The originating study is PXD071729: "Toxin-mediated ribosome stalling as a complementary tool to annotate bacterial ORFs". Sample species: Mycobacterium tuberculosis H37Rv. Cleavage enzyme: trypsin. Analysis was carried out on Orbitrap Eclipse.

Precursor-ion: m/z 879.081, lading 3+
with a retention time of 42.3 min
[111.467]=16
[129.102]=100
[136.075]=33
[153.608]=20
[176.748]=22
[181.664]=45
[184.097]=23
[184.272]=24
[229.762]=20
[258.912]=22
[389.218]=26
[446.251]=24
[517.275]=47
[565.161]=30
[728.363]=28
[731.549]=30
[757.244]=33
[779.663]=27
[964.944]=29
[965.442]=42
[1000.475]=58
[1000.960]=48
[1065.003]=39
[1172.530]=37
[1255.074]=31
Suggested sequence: KYSEGAAAGTEDAERAPVEADAGGGQK
How sure: tentative, 60%
Alternatives: none
Neutral mass: 2634.221 Da
Fragment assignments: 389.218 [y4], 517.275 [y6], 728.363 [y15^2], 964.944 [y20^2], 1000.475 [y21^2], 1172.530 [y25^2], 129.102 [y1-18], 136.075 [immonium Y], 965.442 [y20^2 isotope]